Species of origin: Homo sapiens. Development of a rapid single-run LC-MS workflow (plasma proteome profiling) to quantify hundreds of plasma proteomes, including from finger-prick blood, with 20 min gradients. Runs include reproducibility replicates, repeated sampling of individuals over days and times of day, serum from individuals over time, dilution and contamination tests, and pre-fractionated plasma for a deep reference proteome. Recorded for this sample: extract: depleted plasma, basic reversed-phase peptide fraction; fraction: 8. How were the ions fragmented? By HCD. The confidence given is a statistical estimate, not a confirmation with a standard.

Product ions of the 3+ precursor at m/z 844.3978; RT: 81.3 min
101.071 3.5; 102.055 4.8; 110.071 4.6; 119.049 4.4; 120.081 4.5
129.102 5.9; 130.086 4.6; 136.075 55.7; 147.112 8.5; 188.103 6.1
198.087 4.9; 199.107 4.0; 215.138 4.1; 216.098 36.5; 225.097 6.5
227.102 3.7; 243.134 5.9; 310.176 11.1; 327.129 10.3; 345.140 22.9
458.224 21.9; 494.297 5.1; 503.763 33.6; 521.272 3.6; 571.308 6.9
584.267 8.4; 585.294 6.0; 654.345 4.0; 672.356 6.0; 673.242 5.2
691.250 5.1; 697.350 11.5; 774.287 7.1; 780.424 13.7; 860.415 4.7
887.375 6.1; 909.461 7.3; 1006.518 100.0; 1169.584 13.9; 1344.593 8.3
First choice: [Carbamyl]-TEILTGSWSDQTYPEGTQAIYK, strong, 90%
Precursor error: -5.8 ppm
Bond coverage: 7 of 21
Taxon: Homo sapiens
Order not fixed by the main ion series: T1-T12, G16-Q18, A19-I20
Ion assignments: 147.112 y1, 310.176 y2, 494.297 y4, 780.424 y7, 909.461 y8, 1006.518 y9, 503.763 y9²⁺, 1169.584 y10, 585.294 y10²⁺, 129.102 y1-H2O, 130.086 y1-NH3, 1344.593 b12-H2O, 199.107 internal-PE-CO, 215.138 internal-LT, 227.102 internal-PE, 243.134 internal-EI, 327.129 internal-DQT-H2O, 345.140 internal-DQT, 584.267 internal-PEGTQA, 101.071 Q immonium, 102.055 E immonium, 136.075 Y immonium